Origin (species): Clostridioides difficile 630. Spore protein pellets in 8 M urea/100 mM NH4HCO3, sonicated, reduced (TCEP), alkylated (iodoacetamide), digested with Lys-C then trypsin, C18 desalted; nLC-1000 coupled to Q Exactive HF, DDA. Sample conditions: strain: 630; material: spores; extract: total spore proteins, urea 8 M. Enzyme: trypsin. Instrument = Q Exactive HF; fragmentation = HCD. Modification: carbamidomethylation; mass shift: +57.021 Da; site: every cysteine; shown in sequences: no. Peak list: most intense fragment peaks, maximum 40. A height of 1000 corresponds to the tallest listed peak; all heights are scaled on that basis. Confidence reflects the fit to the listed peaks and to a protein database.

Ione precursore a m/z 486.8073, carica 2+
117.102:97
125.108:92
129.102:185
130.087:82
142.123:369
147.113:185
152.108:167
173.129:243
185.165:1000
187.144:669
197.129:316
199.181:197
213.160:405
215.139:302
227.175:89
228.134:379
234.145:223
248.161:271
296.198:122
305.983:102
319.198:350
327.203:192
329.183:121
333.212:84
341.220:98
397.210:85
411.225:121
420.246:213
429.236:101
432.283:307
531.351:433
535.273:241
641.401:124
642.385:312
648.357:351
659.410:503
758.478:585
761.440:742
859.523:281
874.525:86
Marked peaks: 187.144 -> a2; 758.478 -> y7; 659.410 -> y6; 531.351 -> y5; 228.134 -> int VQ; 319.198 -> y3; 197.129 -> b2-H2O; 642.385 -> y6-NH3; 432.283 -> y4; 215.139 -> b2; 859.523 -> y8; 248.161 -> y2; 327.203 -> int VQV; 147.113 -> y1; 129.102 -> y1-H2O; 641.401 -> y6-H2O; 296.198 -> b3-H2O; 329.183 -> int TVQ; 341.220 -> int QVL; 130.087 -> y1-NH3
Best hit: LTVQVLATK
ID confidence: 0.99
Other candidates: -
Precursor error: -1.5 ppm | Explained intensity: 54% | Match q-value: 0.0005 | Protein match: Translation initiation factor IF-2 (infB, Q18BH4) | Residues: 68-76 | Residues whose order the peaks leave open: none
Likely interfering peptide: VIIIDSVSK, 2+, precursor 487.30. Ions: 213.160 -> b2; 234.145 -> y2; 333.212 -> y3; 420.246 -> y4; 535.273 -> y5; 648.357 -> y6; 761.440 -> y7; 874.525 -> y8